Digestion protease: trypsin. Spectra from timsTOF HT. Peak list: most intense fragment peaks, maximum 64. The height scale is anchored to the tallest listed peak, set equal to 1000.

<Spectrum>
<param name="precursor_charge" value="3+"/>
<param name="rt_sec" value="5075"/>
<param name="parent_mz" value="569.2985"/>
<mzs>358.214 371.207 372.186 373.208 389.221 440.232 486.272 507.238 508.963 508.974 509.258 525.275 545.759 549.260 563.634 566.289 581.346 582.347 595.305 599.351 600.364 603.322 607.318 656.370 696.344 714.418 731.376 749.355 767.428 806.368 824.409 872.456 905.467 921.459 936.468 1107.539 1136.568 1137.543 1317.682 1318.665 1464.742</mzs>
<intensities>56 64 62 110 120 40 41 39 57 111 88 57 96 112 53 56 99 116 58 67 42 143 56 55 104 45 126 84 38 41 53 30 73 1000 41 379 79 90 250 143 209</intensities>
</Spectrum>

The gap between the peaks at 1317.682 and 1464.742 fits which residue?
A residue mass of 147.068, that of phenylalanine (F), matches the observed gap of 147.060.

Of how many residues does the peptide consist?
13 amino acid residues.

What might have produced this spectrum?
QLFPIWPQWHPEK
Probability: 99%

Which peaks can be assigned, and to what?
921.459 -> y7 | 1107.539 -> y8 | 1317.682 -> y10 | 1464.742 -> y11 | 389.221 -> b3 | 549.260 -> int PQWH | 373.208 -> y3 | 696.344 -> y5 | 581.346 -> b5-18 | 545.759 -> y8-17^2+ | 599.351 -> b5 | 371.207 -> b3-18 | 372.186 -> b3-17 | 358.214 -> int LFP | 563.634 -> p-17^3+ | 824.409 -> y6 | 486.272 -> b4 | 767.428 -> b6-18

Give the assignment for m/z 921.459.
The ion y7 accounts for m/z 921.459: the last 7 residues (PQWHPEK), charge 1+.

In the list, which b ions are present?
b3, b4 and b5.

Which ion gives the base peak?
mz=921.459; ion=y7; description=the last 7 residues (PQWHPEK), charge 1+